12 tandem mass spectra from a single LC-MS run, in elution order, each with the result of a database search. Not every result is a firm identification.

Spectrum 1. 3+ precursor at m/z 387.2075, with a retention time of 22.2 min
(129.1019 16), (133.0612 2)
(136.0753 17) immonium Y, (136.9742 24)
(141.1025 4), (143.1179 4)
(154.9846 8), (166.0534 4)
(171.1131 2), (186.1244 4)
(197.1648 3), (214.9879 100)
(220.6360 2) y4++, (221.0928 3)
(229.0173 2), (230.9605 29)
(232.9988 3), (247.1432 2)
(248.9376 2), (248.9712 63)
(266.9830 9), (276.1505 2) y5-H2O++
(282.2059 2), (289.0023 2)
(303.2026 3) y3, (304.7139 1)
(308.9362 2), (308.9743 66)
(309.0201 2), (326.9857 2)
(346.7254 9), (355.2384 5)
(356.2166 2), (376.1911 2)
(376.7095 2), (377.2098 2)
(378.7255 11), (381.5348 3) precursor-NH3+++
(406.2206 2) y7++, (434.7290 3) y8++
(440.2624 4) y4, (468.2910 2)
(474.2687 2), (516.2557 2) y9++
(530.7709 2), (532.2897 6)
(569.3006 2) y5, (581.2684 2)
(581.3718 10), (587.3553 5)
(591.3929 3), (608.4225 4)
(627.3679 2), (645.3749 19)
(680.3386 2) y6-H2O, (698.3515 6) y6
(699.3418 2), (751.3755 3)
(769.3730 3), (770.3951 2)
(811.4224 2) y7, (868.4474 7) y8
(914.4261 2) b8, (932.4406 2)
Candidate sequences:
* KYGIEEHGKV, probability 0.90
PTMs: none; Bond coverage: 8 of 9; Order not fixed by the main ion series: K9-V10

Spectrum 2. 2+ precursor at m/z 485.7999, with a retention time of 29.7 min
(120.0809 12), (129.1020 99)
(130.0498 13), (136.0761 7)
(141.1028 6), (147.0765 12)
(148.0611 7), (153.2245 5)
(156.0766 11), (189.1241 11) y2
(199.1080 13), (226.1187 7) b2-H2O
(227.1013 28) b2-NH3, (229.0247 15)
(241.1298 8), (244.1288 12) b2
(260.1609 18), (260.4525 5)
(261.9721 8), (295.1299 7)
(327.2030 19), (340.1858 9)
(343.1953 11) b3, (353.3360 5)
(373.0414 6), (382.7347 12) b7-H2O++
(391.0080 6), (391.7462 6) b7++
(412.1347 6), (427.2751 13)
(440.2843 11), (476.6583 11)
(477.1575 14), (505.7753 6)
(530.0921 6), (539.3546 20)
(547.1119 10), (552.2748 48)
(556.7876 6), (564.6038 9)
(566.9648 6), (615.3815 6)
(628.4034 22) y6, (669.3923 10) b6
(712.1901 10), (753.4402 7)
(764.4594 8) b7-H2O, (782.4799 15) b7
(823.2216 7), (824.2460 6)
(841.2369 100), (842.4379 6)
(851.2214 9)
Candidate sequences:
* KDVPTKLVA, probability 0.98
PTMs: none; Bond coverage: 4 of 8; Order not fixed by the main ion series: K1-D2, P4-K6, V8-A9

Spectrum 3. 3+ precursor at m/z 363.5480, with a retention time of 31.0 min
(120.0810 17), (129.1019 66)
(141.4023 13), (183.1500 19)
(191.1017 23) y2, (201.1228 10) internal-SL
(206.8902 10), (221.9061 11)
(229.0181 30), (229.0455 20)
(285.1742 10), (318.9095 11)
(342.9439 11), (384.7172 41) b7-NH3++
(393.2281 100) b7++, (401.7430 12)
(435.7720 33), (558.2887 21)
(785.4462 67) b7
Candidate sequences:
* KVKSLNDITA, probability 0.60

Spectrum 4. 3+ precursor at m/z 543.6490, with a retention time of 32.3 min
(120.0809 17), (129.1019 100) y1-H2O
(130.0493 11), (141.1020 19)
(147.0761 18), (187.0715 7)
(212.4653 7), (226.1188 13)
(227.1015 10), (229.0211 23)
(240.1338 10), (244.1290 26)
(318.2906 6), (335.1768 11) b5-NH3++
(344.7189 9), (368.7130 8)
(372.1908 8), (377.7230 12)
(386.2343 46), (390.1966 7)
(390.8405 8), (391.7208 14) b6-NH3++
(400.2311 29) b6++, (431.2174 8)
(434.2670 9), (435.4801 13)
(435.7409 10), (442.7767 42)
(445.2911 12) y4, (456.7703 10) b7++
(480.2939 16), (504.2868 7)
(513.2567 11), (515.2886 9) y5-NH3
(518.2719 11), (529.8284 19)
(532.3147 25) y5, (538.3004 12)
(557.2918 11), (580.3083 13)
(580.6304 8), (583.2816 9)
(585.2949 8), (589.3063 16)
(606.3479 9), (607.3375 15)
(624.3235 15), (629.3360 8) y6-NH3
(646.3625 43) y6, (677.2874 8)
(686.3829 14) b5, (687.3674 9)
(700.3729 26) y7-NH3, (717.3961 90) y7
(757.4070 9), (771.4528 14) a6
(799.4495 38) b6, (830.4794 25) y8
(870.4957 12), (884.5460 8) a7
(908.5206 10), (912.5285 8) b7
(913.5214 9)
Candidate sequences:
* KRWSQLLANSAARK, probability 0.90
PTMs: none; Bond coverage: 6 of 13; Order not fixed by the main ion series: K1-Q5, A11-K14

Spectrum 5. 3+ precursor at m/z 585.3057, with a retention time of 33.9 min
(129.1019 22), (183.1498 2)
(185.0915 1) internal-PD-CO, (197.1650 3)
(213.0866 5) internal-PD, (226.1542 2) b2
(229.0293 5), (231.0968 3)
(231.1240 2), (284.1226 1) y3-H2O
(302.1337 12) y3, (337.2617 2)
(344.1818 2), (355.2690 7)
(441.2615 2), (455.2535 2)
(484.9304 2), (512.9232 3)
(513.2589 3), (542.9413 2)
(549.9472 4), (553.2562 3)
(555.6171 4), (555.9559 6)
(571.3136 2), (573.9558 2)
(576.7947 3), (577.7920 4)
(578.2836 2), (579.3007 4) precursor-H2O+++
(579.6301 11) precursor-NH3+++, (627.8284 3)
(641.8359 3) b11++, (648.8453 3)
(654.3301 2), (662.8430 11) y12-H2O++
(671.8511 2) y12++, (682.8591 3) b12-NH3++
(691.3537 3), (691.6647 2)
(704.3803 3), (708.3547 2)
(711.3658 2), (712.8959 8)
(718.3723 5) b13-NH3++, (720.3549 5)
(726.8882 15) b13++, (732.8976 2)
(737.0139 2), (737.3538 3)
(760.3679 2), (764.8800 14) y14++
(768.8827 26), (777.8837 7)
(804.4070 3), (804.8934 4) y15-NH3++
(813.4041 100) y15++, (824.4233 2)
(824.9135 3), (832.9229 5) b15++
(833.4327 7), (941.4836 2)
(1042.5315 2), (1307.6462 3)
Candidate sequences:
* KPGEC[+57.0215]LRVRGEVAPDA, probability 0.90
PTMs: carbamidomethylation on C5; Bond coverage: 6 of 15; Order not fixed by the main ion series: G3-E4, C5-E11, V12-A13, P14-D15

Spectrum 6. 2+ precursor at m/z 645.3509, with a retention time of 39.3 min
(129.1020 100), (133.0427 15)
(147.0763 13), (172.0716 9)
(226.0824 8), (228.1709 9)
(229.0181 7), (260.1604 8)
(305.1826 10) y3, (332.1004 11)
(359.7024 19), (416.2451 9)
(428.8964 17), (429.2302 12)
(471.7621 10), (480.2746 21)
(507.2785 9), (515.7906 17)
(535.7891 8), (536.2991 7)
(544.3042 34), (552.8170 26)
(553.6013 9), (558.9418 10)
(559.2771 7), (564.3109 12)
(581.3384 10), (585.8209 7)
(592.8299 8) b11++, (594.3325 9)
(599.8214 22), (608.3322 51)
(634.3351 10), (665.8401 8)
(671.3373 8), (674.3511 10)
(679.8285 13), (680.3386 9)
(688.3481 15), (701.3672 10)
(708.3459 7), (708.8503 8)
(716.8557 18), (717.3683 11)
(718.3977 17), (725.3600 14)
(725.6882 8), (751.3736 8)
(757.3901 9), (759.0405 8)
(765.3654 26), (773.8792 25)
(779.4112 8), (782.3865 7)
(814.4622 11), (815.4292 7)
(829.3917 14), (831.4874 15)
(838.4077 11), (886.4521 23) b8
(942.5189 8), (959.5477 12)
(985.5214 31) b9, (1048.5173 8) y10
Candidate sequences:
* KLEADSLEVKAS, probability 0.90
PTMs: none; Bond coverage: 4 of 11; Order not fixed by the main ion series: K1-L2, E3-E8, K10-A11

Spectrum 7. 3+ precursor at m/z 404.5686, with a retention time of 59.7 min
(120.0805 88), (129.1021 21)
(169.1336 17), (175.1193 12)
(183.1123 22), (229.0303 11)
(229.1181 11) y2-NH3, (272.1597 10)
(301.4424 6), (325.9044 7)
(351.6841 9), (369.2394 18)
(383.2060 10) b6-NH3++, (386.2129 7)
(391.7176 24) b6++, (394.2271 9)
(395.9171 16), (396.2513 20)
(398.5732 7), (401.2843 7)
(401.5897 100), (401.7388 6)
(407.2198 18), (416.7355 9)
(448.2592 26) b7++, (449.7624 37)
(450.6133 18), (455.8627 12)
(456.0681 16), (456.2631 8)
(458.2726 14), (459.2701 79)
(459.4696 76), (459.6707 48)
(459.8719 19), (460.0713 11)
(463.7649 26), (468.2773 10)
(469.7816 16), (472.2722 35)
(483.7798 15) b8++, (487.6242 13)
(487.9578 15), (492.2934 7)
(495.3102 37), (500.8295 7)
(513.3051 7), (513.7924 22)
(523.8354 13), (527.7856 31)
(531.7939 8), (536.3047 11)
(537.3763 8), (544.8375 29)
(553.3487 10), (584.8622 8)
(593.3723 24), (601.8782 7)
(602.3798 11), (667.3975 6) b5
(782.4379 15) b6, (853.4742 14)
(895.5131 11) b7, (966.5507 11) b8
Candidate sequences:
* KWRPVDLAQV, probability 0.90
PTMs: none; Bond coverage: 4 of 9; Order not fixed by the main ion series: K1-V5, Q9-V10

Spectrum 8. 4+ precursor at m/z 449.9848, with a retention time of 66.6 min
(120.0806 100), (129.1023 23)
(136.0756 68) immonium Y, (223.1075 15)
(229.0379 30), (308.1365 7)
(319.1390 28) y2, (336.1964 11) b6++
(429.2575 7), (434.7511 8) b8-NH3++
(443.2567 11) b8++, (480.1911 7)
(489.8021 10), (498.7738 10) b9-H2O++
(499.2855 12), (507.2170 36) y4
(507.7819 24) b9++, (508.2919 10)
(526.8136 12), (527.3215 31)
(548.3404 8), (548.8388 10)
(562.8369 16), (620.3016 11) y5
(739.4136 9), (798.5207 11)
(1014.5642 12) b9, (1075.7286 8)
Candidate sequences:
* KLSRADLTEYLSTHY, probability 0.90
PTMs: none; Bond coverage: 6 of 14; Order not fixed by the main ion series: K1-D6, L7-T8, S12-T13, H14-Y15

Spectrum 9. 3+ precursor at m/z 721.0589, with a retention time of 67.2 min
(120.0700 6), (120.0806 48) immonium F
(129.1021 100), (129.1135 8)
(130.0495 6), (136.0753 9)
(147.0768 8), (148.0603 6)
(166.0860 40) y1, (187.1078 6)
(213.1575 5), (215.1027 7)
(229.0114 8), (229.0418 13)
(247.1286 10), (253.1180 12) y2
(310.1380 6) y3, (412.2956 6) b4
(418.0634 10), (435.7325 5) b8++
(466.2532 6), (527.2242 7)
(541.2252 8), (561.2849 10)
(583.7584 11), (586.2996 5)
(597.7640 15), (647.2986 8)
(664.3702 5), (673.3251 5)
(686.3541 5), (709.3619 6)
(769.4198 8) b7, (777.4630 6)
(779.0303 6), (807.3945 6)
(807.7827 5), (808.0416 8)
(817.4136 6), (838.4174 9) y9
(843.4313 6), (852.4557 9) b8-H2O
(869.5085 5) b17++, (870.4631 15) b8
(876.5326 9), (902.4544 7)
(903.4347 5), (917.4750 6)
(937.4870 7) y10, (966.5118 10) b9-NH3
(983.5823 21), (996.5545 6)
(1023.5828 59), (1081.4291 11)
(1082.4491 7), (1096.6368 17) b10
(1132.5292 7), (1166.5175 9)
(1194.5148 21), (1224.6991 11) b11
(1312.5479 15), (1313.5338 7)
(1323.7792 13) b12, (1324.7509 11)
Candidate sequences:
* KALVQNDTLLQVKGTGANGSF, probability 0.99
PTMs: none; Bond coverage: 10 of 20; Order not fixed by the main ion series: K1-V4, Q5-D7, K13-A17

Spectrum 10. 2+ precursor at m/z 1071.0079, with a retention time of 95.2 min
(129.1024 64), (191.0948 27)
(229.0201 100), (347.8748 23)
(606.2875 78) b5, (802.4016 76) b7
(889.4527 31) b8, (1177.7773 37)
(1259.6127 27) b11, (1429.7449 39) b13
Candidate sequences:
* KQDSFPVSLEQAVTDSAMTS, probability 0.90
PTMs: none; Bond coverage: 5 of 19; Order not fixed by the main ion series: K1-F5, P6-V7, L9-Q11, A12-V13, T14-S20

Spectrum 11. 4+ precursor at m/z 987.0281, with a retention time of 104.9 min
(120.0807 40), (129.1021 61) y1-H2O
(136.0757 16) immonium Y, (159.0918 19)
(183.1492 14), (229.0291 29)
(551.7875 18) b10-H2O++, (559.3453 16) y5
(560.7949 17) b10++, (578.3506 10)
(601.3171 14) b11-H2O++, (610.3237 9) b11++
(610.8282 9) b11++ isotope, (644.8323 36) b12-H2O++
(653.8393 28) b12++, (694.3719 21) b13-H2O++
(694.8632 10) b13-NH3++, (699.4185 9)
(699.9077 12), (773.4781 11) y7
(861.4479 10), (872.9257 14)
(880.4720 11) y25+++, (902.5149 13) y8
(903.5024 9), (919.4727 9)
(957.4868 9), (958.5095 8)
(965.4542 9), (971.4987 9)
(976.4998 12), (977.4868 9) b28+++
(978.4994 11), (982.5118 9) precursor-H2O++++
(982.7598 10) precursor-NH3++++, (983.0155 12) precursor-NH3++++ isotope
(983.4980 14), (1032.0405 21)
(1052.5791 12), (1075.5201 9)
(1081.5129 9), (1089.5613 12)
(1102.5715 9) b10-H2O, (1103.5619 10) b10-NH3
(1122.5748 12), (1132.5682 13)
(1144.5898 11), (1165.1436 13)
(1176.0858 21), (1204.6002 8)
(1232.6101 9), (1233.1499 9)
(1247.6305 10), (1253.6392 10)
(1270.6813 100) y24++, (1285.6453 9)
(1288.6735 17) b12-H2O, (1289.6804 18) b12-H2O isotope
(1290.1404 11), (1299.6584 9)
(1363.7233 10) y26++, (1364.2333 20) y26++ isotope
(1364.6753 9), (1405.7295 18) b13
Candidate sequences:
* KALRTDYNASVSVPDSSGPERILSISADIETIGEILK, probability 0.60

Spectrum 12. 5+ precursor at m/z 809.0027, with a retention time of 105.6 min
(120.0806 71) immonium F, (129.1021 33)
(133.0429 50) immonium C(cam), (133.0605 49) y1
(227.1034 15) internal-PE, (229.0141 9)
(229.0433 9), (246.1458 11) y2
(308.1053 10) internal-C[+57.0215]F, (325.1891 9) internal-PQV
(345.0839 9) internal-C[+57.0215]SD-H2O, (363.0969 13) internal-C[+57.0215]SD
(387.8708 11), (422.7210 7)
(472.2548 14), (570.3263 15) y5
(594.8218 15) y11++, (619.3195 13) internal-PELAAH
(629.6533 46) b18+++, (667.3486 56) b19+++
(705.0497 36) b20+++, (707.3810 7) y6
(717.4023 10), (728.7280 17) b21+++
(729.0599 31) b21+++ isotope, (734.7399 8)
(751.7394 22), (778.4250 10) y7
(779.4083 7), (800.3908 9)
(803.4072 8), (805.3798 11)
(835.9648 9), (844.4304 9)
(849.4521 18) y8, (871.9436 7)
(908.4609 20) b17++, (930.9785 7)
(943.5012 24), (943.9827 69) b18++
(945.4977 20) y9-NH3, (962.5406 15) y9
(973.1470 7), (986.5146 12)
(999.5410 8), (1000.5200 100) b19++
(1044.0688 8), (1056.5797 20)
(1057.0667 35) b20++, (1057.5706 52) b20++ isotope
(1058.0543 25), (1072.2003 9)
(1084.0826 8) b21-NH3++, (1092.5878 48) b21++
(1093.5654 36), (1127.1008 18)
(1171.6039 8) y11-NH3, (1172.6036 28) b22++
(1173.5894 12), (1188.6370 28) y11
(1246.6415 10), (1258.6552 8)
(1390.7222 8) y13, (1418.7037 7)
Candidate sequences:
* KEAPDGC[+57.0215]PDHVLRALGVALLAC[+57.0215]FC[+57.0215]SDPELAAHPQVLN, probability 0.90
PTMs: carbamidomethylation on C7, carbamidomethylation on C22 and carbamidomethylation on C24; Bond coverage: 15 of 36; Order not fixed by the main ion series: K1-V17, F23-C24, S25-D26, P27-E28, P33-V35

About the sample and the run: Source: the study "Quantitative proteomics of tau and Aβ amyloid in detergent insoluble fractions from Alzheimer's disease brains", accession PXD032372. The sample comes from Homo sapiens. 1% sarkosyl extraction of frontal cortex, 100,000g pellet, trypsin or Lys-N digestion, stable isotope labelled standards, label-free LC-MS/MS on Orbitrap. Sample details: material: frontal cortex; clinical group: Alzheimer's disease. The protease here was Lys-N. The spectra come from Orbitrap Eclipse, and fragmentation was by HCD.